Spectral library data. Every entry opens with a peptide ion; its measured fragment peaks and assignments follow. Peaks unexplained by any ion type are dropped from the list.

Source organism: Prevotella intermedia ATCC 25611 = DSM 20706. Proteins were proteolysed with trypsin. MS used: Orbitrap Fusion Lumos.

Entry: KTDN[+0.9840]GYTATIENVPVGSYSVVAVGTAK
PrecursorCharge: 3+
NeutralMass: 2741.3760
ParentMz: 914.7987
mz: [129.102, 136.076, 169.134, 171.113, 187.144, 197.129, 215.139, 226.083, 243.134, 244.093, 254.150, 319.198, 341.183, 357.177, 358.210, 376.220, 460.205, 468.210, 475.288, 477.216, 524.752, 546.325, 591.279, 645.394, 667.870, 680.291, 704.834, 744.463, 781.336, 831.494, 852.374, 935.411, 953.421, 994.558, 1048.497, 1066.505, 1081.585, 1120.596, 1138.610, 1177.535, 1195.548, 1237.677, 1291.578, 1292.572, 1309.591, 1316.720, 1334.731, 1390.651, 1391.643, 1408.658]
intensity: [131, 82, 311, 38, 61, 138, 49, 77, 46, 92, 71, 40, 69, 65, 36, 166, 48, 108, 123, 53, 75, 207, 36, 193, 250, 53, 94, 82, 65, 214, 165, 242, 281, 116, 70, 188, 96, 54, 485, 42, 198, 144, 39, 57, 263, 68, 999, 51, 71, 228]
ion: ["y1-18", "immonium Y", "internal VP-28", "internal VA", "internal TI-28", "internal VP", "internal TI", "internal EN-18", "internal IE", "internal EN", "internal PVG", "y3", "internal PVGS", "internal IEN", "y4-18", "y4", "b4", "b9-18^2", "y5", "b9^2", "b10-18^2", "y6", "internal PVGSYS", "y7", "y14^2", "b6", "b13^2", "y8", "b7", "y9", "b8", "b9-18", "b9", "y10", "b10-18", "b10", "y11", "y12-18", "y12", "b11-18", "b11", "y13", "b12-18", "b12-17", "b12", "y14-18", "y14", "b13-18", "b13-17", "b13"]
Reliability: high, 95%

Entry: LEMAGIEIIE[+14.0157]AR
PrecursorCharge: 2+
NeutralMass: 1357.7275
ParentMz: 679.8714
mz: [102.055, 104.053, 143.118, 171.113, 175.090, 175.119, 203.085, 215.139, 233.096, 242.151, 243.134, 246.156, 260.106, 261.090, 300.156, 314.117, 332.128, 371.193, 373.192, 374.174, 389.149, 389.214, 413.241, 445.212, 474.238, 484.222, 502.233, 502.298, 615.383, 726.415, 744.363, 744.425, 857.508, 914.530, 985.567, 1116.606, 1227.634, 1245.647]
intensity: [27, 64, 26, 22, 83, 93, 33, 481, 17, 32, 928, 43, 81, 28, 37, 33, 19, 64, 34, 175, 22, 89, 30, 26, 45, 24, 64, 180, 234, 26, 33, 703, 209, 999, 655, 645, 37, 90]
ion: ["immonium E", "immonium M", "internal GI-28", "internal GI", "internal MA-28", "y1", "internal MA", "a2", "internal EM-28", "internal AGI", "b2", "y2", "internal MAG", "internal EM", "internal GIE", "internal EMA-18", "internal EMA", "internal AGIE", "internal MAGI", "b3", "internal EMAG", "y3", "internal GIEI", "b4", "a5", "b5-18", "b5", "y4", "y5", "y6-18", "b7", "y6", "y7", "y8", "y9", "y10", "y11-18", "y11"]
Reliability: high, 90%